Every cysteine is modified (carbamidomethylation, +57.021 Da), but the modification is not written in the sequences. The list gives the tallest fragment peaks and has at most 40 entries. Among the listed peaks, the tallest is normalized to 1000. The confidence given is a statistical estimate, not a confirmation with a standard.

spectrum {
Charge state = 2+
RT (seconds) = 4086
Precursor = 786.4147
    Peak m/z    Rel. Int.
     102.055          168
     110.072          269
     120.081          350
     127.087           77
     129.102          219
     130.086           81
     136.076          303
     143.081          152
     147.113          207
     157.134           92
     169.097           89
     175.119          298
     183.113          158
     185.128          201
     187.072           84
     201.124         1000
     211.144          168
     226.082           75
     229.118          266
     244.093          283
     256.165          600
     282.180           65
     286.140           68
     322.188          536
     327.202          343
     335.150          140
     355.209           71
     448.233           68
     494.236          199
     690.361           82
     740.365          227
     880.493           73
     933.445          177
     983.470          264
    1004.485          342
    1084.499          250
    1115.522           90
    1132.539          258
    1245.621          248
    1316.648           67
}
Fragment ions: 175.119 (y1), 335.150 (y2), 448.233 (y3), 690.361 (y5), 933.445 (y7), 1004.485 (y8), 1132.539 (y9), 1245.621 (y10), 1316.648 (y11), 143.081 (b2), 256.165 (b3), 327.202 (b4), 494.236 (y8-NH3++), 1115.522 (y9-NH3), 102.055 (imm. E)
Leading candidate: AALALQANELELCR - very high, 99%
Molecular formula: C66H114N20O22S; Precursor error: +0.7 ppm; Bond coverage: 10 of 13; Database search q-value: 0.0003; Protein match: Signal recognition particle subunit SRP72 (PHATRDRAFT_48508, B7G7I1); Observed mass: 1570.815 Da

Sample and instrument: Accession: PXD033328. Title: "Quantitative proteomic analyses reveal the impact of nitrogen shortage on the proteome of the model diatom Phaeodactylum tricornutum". The origin of the sample is Phaeodactylum tricornutum. Conditions of this sample: strain: Pt1 CCMP2561; material: cells; time: 7 days. Protease used: trypsin. Measured on Q Exactive HF (HCD).